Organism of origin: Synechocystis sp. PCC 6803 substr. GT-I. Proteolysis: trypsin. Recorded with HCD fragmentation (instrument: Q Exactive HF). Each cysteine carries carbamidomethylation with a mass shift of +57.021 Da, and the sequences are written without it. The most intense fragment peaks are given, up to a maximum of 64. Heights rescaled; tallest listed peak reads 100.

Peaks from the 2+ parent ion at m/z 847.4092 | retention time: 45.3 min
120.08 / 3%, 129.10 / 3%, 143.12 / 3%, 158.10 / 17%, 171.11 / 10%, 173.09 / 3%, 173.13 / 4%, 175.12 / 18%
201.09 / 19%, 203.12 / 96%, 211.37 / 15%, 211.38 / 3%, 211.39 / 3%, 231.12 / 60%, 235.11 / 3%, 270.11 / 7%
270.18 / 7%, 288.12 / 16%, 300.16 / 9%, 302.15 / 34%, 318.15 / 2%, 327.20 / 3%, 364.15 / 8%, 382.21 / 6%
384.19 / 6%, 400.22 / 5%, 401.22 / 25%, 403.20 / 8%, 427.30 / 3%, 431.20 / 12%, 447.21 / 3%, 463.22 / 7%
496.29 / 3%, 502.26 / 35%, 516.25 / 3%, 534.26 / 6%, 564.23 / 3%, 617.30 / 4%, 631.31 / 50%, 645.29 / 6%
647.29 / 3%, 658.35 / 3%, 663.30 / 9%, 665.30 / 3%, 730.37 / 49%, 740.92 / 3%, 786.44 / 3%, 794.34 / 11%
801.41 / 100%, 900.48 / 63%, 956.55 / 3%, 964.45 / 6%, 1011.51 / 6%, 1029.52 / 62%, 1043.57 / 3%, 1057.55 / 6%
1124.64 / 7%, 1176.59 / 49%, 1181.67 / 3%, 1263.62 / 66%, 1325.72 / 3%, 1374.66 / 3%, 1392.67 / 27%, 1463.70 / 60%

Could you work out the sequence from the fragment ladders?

The precursor appears at m/z 847.4092 with charge 2+; its neutral mass is 1692.804 Da.

y ions, from the C-terminus, starting at water plus a proton (19.018):
y1 175.12: +156.10 = R
y3 401.22: +226.10 = a gap that may be E + P (this step gives no order)
y4 502.26: +101.04 = T
y5 631.31: +129.05 = E
y6 730.37: +99.06 = V
y7 801.41: +71.04 = A
y8 900.48: +99.07 = V
y9 1029.52: +129.04 = E
y10 1176.59: +147.07 = F
y11 1263.62: +87.03 = S
y12 1392.67: +129.05 = E
y13 1463.70: +71.03 = A
Remainder from the last y ion to MH+: 230.11 = a gap that may be M + V (this step gives no order)

b ladder (N-terminus first), start = proton (1.007):
b2 231.12: +230.11 = a gap that may be M + V (this step gives no order)
b3 302.15: +71.03 = A
b4 431.20: +129.05 = E
b6 665.30: +234.10 = a gap that may be A + Y, or F + S, or H + P (this step gives no order)
b7 794.34: +129.04 = E
b9 964.45: +170.11 = a gap that may be A + V, or G + L/I (this step gives no order)

Reading, N- to C-terminus: <gap 230.11>AESFEVAVET<gap 226.10>R (unresolved stretches are given as masses).

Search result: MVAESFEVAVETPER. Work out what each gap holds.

- MV: calculated 230.109, observed 230.11
- PE: calculated 226.095, observed 226.10
Whole peptide: calculated 1692.803 Da, measured 1692.804.

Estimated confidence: 0.99
Peak labels:
120.08: immonium F
143.12: int(VA-CO)
171.11: int(VA)
173.09: int(AE-CO)
175.12: y(1)
201.09: int(AE)
203.12: a(2)
231.12: b(2)
235.11: int(SF)
270.11: int(AES-H2O)
270.18: int(VAV)
288.12: int(AES)
300.16: int(VAE)
302.15: b(3)
364.15: int(ESF)
384.19: y(3)-NH3
401.22: y(3)
403.20: a(4)
431.20: b(4)
463.22: int(SFEV)
502.26: y(4)
631.31: y(5)
647.29: b(6)-H2O
665.30: b(6)
730.37: y(6)
794.34: b(7)
801.41: y(7)
900.48: y(8)
964.45: b(9)
1011.51: y(9)-H2O
1029.52: y(9)
1176.59: y(10)
1263.62: y(11)
1374.66: y(12)-H2O
1392.67: y(12)
1463.70: y(13)